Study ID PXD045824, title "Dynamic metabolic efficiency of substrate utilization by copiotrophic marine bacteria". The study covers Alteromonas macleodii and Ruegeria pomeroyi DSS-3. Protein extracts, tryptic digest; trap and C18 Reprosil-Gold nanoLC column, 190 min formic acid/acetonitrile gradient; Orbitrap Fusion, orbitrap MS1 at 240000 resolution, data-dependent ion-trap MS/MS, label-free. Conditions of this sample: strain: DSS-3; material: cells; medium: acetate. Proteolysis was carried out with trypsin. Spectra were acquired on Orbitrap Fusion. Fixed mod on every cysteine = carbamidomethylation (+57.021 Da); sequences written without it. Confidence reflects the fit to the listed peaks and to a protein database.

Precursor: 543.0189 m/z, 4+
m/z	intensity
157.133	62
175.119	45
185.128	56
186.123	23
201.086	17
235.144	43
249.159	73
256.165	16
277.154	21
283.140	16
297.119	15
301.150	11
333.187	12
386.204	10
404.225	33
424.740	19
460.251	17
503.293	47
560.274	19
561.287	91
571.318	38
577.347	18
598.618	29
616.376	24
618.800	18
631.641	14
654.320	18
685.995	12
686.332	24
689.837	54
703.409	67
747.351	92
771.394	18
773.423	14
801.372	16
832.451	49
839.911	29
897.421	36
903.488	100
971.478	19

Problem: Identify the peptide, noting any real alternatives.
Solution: IYVDGKDAADTGDRDAFLAR
Assignment confidence: 0.99

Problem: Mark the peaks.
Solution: 157.133 [internal LA-CO]; 175.119 [y1]; 185.128 [internal LA]; 186.123 [internal GK]; 249.159 [a2]; 277.154 [b2]; 301.150 [internal DGK]; 386.204 [internal KDAA]; 424.740 [y7^2+]; 560.274 [y16^3+]; 561.287 [y10^2+]; 577.347 [y5]; 598.618 [y17^3+]; 618.800 [y11^2+]; 631.641 [y18^3+]; 654.320 [y12^2+]; 685.995 [y19^3+]; 686.332 [y19^3+ M+1]; 689.837 [y13^2+]; 747.351 [y14^2+]; 839.911 [y16^2+]; 897.421 [y17^2+]